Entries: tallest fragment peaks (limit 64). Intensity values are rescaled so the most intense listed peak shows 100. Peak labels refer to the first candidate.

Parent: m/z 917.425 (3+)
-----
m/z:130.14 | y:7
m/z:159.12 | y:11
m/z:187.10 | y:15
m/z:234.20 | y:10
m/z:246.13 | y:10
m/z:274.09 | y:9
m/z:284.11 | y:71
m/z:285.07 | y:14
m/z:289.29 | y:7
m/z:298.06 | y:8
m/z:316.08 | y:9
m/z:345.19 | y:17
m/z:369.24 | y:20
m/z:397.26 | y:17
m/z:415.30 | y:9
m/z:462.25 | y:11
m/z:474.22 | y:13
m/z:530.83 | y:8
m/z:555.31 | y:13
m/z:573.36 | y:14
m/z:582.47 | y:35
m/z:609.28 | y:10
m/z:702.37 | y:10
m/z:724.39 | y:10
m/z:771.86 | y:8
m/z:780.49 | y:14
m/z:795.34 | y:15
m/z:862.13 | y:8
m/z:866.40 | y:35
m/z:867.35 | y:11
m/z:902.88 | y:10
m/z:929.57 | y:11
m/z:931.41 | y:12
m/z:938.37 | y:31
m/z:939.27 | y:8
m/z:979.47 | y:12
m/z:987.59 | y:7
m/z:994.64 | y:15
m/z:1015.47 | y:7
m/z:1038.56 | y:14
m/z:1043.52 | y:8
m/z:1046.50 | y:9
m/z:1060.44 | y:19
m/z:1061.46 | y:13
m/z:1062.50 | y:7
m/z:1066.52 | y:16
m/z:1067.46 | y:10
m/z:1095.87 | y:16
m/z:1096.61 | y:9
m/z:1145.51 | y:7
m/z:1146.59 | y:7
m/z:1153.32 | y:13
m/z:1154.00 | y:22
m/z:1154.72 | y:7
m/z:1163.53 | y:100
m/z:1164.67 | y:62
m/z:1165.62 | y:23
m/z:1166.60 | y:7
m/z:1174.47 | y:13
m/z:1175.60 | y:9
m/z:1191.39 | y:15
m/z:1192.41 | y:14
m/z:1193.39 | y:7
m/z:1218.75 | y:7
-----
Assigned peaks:
159.12  a2+
187.10  b2+
289.29  y2+
298.06  b3-H2O+
316.08  b3+
609.28  b12-H2O++
902.88  y16++
938.37  y17++
1038.56  y19++
1046.50  y9+
1145.51  b21++
1154.00  y21++
1174.47  y10+ or b22++
Likeliest peptide: DAEEDDSLAN(+0.98)SSDLLKELLETGDNR
Match confidence: 0.65
Other candidates: DAEEDDSLANSSDLLKELLETGDNR isolated at M+1 [0.10]; DAEEDDSLANSSDLLKELLETGDN(+0.98)R [0.05]; something unlisted [0.20]
From protein: Proenkephalin-A (PENK, P01210); Location: 143-167; Taxon: Homo sapiens; Neutral mass: 2749.253 Da

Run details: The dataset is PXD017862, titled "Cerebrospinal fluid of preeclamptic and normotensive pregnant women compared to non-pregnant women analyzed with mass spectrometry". Sample organism: Homo sapiens. Conditions of this sample: material: cerebrospinal fluid; clinical group: non-pregnant. Enzymatic digestion was performed using trypsin. Measured on Orbitrap Fusion Lumos (HCD). MS2 resolution: low (0.5 m/z tolerance).